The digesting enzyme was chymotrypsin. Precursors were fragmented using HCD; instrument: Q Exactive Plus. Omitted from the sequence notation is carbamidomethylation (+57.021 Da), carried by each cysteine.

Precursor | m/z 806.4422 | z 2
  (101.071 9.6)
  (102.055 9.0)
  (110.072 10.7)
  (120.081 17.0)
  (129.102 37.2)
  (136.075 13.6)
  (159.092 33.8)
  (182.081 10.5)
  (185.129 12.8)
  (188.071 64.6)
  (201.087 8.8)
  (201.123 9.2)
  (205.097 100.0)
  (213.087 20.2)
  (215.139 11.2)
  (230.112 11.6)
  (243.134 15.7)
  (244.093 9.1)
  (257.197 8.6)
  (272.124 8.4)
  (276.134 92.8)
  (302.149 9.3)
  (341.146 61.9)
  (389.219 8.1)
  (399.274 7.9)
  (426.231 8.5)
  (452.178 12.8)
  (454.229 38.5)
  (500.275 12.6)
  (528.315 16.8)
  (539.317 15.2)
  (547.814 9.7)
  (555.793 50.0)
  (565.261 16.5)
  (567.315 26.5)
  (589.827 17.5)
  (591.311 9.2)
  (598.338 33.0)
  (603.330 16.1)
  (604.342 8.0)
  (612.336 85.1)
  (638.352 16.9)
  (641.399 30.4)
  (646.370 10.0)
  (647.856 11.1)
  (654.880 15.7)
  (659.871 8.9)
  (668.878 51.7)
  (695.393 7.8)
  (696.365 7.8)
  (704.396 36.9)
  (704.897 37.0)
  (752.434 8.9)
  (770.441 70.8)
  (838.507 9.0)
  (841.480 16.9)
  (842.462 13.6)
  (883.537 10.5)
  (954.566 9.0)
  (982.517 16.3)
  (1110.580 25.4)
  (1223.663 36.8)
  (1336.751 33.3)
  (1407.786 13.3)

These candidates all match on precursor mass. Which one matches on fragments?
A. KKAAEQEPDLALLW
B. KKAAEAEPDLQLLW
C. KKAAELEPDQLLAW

Which one? C, KKAAELEPDQLLAW.

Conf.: 99%
Ions assigned: 101.071 -> immonium Q, 102.055 -> immonium E, 159.092 -> immonium W, 185.129 -> internal LA, 201.087 -> internal AE, 205.097 -> y1, 213.087 -> internal PD, 215.139 -> internal EL-CO, 243.134 -> internal EL, 244.093 -> internal DQ, 257.197 -> b2, 272.124 -> internal AAE, 276.134 -> y2, 341.146 -> internal PDQ, 389.219 -> y3, 399.274 -> b4, 454.229 -> internal PDQL, 528.315 -> b5, 555.793 -> b10++, 567.315 -> internal PDQLL, 603.330 -> b11-H2O++, 612.336 -> b11++, 638.352 -> internal PDQLLA, 641.399 -> b6, 659.871 -> b12-H2O++, 668.878 -> b12++, 695.393 -> b13-H2O++, 704.396 -> b13++, 704.897 -> b13++ M+1, 752.434 -> b7-H2O, 770.441 -> b7, 982.517 -> b9, 1110.580 -> b10, 1223.663 -> b11, 1336.751 -> b12, 1407.786 -> b13